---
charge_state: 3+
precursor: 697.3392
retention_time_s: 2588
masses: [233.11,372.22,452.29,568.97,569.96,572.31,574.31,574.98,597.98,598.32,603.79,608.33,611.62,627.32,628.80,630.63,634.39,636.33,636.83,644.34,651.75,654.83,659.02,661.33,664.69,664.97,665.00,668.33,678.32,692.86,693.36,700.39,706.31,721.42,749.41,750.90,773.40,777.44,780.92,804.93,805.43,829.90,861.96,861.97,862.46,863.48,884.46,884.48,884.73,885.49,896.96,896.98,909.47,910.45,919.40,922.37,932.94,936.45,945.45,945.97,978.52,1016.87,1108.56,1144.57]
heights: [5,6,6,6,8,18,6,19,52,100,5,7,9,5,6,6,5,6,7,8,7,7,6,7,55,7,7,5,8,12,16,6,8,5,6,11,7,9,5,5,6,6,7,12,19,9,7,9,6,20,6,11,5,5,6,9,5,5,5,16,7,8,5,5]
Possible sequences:
  SLS[Phospho]PQLLQQMPSKPEGAAK (likely, 70%)
  S[Phospho]LSPQLLQQMPSKPEGAAK (unlikely, 20%)
The site of the modification is ambiguous.
Protein: SH3 and multiple ankyrin repeat domains protein 2 (SHANK2, Q9UPX8)
Residues: 444-462
Species: Homo sapiens
Observed mass: 2088.996 Da
Explained peaks for the first candidate: 572.31 (y_6), 700.39 (y_7 +K), 884.48 (y_9 +PS), 636.33 (y_12^2 +QQM), 692.86 (y_13^2 +L), 749.41 (y_14^2 +L), 861.97 (y_16^2 +PQ), 574.98 (y_16^3), 945.45 (y_17^2 +S[Phospho]), 706.31 (b_6), 627.32 (y_12-H2O^2), 804.93 (y_15-NH3^2), 936.45 (y_17-H2O^2), 608.33 (b_6-H3PO4), 721.42 (b_7-H3PO4), 1108.56 (b_10-H3PO4), 678.32 (a_6), 664.69 (precursor-H3PO4^3), 452.29 (internal PQLL), 636.83 (y_12^2 iso1), 693.36 (y_13^2 iso1), 805.43 (y_15-NH3^2 iso1)

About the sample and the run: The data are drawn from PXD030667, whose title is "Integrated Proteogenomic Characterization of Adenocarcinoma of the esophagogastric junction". The sample analysed here came from Homo sapiens. The proteins underwent trypsin digestion. Instrument = autoflex.